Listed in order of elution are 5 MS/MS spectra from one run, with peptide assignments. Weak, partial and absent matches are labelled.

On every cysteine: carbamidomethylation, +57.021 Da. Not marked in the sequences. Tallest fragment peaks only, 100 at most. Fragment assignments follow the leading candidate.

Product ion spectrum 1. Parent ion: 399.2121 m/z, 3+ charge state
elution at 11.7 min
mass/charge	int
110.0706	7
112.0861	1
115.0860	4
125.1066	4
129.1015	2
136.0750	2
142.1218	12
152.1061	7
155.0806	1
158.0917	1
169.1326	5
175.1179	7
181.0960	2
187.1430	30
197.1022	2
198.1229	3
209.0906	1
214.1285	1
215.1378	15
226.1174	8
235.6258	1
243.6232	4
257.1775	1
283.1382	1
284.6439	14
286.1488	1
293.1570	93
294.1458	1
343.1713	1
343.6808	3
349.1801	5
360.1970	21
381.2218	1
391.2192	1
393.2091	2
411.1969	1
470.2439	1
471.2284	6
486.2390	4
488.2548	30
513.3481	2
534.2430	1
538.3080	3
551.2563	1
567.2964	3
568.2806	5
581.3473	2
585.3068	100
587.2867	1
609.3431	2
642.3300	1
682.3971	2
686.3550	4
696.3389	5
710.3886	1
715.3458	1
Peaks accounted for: 175.1179 y1 +R, 349.1801 y3 +SS, 486.2390 y4 +H, 243.6232 y4^2, 587.2867 y5 +T, 294.1458 y5^2, 715.3458 y7 +GA, 214.1285 b2 +GR, 538.3080 b6, 609.3431 b7 +A, 710.3886 b8 +T, 158.0917 y1-NH3, 197.1022 b2-NH3, 581.3473 a7, 682.3971 a8, 393.2091 precursor-H2O^3, 110.0706 imm(H), 112.0861 imm(R-NH3)
Potential peptides:
1. GRPGIGATHSSR, high

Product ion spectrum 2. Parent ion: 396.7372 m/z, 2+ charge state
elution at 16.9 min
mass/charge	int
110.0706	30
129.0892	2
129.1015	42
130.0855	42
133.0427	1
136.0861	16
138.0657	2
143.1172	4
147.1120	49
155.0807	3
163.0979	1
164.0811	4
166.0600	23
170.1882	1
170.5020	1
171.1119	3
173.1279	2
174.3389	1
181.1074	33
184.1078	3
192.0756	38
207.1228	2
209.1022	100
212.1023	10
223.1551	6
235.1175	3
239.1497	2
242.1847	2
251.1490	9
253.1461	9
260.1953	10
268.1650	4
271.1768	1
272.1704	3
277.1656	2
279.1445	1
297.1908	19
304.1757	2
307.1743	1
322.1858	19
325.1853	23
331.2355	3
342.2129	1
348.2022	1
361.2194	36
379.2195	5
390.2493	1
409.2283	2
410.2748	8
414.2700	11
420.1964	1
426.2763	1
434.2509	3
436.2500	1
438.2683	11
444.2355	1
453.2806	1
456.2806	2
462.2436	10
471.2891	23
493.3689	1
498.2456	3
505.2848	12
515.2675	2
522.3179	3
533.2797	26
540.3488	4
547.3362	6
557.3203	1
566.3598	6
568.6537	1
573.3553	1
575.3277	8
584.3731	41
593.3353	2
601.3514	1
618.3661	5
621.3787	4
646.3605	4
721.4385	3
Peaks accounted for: 147.1120 y1 +K, 260.1953 y2 +L, 331.2355 y3 +A, 414.2700 y4 +T[Dehydrated], 471.2891 y5 +G, 584.3731 y6 +L, 721.4385 y7 +H, 361.2194 y7^2, 209.1022 b2 +AH, 322.1858 b3 +L, 462.2436 b5 +GT[Dehydrated], 533.2797 b6 +A, 646.3605 b7 +L, 129.1015 y1-H2O, 130.0855 y1-NH3, 242.1847 y2-H2O, 453.2806 y5-H2O, 566.3598 y6-H2O, 304.1757 b3-H2O, 444.2355 b5-H2O, 515.2675 b6-H2O, 181.1074 a2, 434.2509 a5, 505.2848 a6, 618.3661 a7, 143.1172 LG-CO internal, 155.0807 T[Dehydrated]A internal, 171.1119 LG internal, 212.1023 GT[Dehydrated]A internal, 223.1551 HL-CO internal, 251.1490 HL internal, 268.1650 T[Dehydrated]AL internal, 325.1853 LGT[Dehydrated]A internal, 110.0706 imm(H)
Potential peptides:
1. AHLGT[Dehydrated]ALK, high

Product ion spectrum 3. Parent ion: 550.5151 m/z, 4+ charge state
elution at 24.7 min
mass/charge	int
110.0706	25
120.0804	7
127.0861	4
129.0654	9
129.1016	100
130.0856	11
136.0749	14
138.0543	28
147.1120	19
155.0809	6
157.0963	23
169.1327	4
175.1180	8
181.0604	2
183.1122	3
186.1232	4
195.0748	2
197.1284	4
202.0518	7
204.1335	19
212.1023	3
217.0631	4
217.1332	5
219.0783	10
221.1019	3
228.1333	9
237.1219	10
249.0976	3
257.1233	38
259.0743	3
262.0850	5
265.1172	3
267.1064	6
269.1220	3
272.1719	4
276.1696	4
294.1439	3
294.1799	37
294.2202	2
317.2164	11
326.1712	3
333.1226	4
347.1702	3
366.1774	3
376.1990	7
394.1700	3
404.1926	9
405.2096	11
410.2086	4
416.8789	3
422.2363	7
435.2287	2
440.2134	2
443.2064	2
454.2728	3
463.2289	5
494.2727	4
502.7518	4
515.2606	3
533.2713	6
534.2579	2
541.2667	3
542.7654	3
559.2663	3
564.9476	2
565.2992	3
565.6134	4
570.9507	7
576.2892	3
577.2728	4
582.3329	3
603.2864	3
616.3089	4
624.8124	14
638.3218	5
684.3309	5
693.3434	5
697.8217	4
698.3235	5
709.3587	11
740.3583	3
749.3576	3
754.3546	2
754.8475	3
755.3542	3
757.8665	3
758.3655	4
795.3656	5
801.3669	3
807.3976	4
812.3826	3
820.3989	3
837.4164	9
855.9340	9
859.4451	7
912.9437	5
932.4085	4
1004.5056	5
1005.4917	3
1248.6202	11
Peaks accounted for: 147.1120 y1 +K, 204.1335 y2 +G, 317.2164 y3 +I, 454.2728 y4 +H, 582.3329 y5 +Q, 1004.5056 y10, 502.7518 y10^2, 576.2892 y11^2 +F, 1248.6202 y12 +P, 624.8124 y12^2, 416.8789 y12^3, 693.3434 y13^2 +H, 757.8665 y14^2 +E, 807.3976 y15^2 +V, 570.9507 y16^3 +P, 912.9437 y17^2 +N, 157.0963 b2 +GV, 228.1333 b3 +A, 130.0856 y1-NH3, 186.1232 y2-H2O, 749.3576 y14-NH3^2, 129.1016 a2, 169.1327 PV-CO internal, 197.1284 PV internal, 212.1023 NP internal, 219.0783 AM[Oxidation] internal, 249.0976 EH-H2O internal, 262.0850 M[Oxidation]N internal, 267.1064 EH internal, 326.1712 PVE internal, 333.1226 AM[Oxidation]N internal, 366.1774 VEH internal, 440.2134 NPVE internal, 463.2289 PVEH internal, 110.0706 imm(H), 120.0804 imm(F), 758.3655 y14^2+i
Potential peptides:
1. GVAM[Oxidation]NPVEHPFGGGNHQHIGK, very high

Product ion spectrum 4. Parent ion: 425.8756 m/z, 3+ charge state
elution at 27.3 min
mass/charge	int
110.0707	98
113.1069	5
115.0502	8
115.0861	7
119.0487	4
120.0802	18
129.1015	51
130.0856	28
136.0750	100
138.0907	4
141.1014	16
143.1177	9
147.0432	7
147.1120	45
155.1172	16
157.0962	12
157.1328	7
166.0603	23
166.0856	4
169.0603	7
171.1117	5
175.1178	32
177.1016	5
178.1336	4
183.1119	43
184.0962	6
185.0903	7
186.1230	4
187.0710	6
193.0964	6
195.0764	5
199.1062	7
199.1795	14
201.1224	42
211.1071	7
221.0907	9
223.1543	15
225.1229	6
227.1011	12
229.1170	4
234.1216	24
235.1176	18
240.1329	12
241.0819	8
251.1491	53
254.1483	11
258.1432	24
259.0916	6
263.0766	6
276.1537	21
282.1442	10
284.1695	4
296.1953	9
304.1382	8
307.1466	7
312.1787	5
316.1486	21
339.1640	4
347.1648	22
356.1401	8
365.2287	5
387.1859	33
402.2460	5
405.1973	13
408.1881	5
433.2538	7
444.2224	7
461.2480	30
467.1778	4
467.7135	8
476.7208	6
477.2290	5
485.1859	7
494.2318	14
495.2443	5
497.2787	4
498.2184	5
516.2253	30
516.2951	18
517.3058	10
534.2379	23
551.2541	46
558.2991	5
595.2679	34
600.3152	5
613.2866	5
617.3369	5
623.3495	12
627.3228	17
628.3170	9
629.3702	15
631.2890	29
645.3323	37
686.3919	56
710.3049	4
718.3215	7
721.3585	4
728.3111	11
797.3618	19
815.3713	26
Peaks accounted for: 147.1120 y1 +K, 276.1537 y2 +E, 405.1973 y3 +E, 534.2379 y4 +E, 631.2890 y5 +P, 316.1486 y5^2, 718.3215 y6 +S, 815.3713 y7 +P, 408.1881 y7^2, 476.7208 y8^2 +H, 211.1071 b2 +D[Dehydrated]L, 461.2480 b4 +LH, 558.2991 b5 +P, 645.3323 b6 +S, 129.1015 y1-H2O, 130.0856 y1-NH3, 258.1432 y2-H2O, 387.1859 y3-H2O, 516.2253 y4-H2O, 307.1466 y5-H2O^2, 797.3618 y7-H2O, 467.7135 y8-H2O^2, 193.0964 b2-H2O, 627.3228 b6-H2O, 183.1119 a2, 296.1953 a3, 433.2538 a4, 617.3369 a6, 282.1442 PSP internal, 485.1859 PEEE internal, 110.0707 imm(H)
Potential peptides:
1. D[Dehydrated]LLHPSPEEEK, high

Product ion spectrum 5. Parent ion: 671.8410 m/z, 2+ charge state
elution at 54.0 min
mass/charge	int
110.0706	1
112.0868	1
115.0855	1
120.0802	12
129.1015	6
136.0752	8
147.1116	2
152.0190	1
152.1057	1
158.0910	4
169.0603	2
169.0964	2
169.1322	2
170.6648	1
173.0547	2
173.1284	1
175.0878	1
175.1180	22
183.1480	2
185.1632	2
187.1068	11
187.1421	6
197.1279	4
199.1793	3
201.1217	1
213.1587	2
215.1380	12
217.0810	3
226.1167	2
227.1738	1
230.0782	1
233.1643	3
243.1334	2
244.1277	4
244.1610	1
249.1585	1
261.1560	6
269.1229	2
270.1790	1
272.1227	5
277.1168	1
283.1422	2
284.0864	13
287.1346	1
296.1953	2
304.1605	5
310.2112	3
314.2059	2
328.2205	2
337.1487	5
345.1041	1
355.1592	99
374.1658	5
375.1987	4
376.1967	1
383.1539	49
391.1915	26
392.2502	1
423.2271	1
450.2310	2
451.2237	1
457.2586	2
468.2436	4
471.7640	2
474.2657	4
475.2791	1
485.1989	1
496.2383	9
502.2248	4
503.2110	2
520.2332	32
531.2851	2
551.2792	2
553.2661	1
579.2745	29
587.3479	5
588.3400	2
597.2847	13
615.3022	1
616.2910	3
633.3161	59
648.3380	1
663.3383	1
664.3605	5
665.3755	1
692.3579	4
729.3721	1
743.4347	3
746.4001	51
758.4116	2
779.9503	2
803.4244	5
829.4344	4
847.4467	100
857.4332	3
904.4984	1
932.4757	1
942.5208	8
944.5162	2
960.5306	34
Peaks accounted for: 175.1180 y1 +R, 304.1605 y2 +E, 391.1915 y3 +S, 520.2332 y4 +E, 633.3161 y5 +L, 746.4001 y6 +L, 847.4467 y7 +T, 960.5306 y8 +L, 169.0603 b2 +[Glu->pyro-Glu]-EG, 284.0864 b3 +D, 383.1539 b4 +V, 496.2383 b5 +L, 597.2847 b6 +T, 158.0910 y1-NH3, 287.1346 y2-NH3, 374.1658 y3-NH3, 502.2248 y4-H2O, 503.2110 y4-NH3, 615.3022 y5-H2O, 616.2910 y5-NH3, 729.3721 y6-NH3, 829.4344 y7-H2O, 942.5208 y8-H2O, 471.7640 y8-H2O^2, 579.2745 b6-H2O, 692.3579 b7-H2O, 355.1592 a4, 468.2436 a5, 173.0547 GD internal, 185.1632 VL-CO internal, 187.1421 LT-CO internal, 197.1279 LT-H2O internal, 199.1793 LL-CO internal, 213.1587 VL internal, 215.1380 LT internal, 217.0810 ES internal, 227.1738 LL internal, 243.1334 LE internal, 272.1227 GDV internal, 296.1953 VLT-H2O internal, 310.2112 LTL-H2O internal, 314.2059 VLT internal, 328.2205 LTL internal, 112.0868 imm(R-NH3)
Potential peptides:
1. [Glu->pyro-Glu]-EGDVLTLLESER, moderate

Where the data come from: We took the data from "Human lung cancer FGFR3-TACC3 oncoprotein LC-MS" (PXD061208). Sample organism: Homo sapiens. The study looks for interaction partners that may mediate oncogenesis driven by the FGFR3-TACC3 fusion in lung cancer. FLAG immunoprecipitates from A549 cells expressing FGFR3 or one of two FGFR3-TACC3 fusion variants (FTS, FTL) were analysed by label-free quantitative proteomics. Sample conditions: strain: A549; material: cell lysate immunoprecipitate; genotype: FGFR3 overexpression; extract: anti-FLAG immunoprecipitation. The protease here was trypsin. MS instrument: Orbitrap Exploris 480 | fragmentation: HCD.